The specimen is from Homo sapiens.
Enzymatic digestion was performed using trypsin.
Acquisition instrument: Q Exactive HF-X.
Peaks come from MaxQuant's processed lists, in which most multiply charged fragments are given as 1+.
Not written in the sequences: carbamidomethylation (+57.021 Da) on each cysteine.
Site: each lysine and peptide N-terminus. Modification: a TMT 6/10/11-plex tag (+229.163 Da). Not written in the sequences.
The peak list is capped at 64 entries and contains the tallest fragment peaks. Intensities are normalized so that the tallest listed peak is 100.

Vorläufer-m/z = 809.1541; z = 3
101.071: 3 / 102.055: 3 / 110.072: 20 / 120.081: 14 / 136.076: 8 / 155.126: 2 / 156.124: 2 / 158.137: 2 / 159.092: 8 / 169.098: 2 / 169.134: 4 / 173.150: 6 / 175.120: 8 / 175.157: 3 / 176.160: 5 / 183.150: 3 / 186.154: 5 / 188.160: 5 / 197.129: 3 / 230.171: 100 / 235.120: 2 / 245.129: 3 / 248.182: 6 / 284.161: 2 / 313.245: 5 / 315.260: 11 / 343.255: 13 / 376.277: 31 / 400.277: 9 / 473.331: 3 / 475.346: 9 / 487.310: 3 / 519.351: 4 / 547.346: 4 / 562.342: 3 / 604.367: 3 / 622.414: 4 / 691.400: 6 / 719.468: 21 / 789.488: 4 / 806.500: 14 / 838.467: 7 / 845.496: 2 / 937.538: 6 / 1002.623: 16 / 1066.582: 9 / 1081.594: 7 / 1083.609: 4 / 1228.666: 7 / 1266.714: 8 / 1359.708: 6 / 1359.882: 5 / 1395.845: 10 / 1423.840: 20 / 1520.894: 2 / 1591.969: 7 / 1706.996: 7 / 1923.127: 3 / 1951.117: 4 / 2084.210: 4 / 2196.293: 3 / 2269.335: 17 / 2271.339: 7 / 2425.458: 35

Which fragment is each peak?
376.28 (y1+), 475.35 (y2+), 622.41 (y3+), 719.47 (y4+), 806.50 (y5+), 1002.62 (y7+), 1359.88 (y8+), 343.26 (b1+), 400.28 (b2+), 547.35 (b3+), 604.37 (b4+), 691.40 (b5+), 838.47 (b6+), 937.54 (b7+), 1066.58 (b8+), 1423.84 (b9+), 1520.89 (b10+), 1707.00 (b12+), 1951.12 (b14+), 315.26 (a1+), 519.35 (a3+), 1395.85 (a9+), 1923.13 (a14+), 2425.46 (parent+), 284.16 (internal PVS), 102.06 (imm E), 120.08 (imm F), 230.17 (intact tag)

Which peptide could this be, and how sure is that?
LGFGSFVEKPVSPFVK, almost certain

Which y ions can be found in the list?
y1, y2, y3, y4, y5, y7 and y8.

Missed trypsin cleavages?
The peptide contains none.

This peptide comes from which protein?
Integrin beta-6 (ITGB6, P18564), residues 172 to 187.

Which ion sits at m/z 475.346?
The ion y2+ gives the peak at m/z 475.346; it corresponds to the last 2 residues (VK), charge 1+.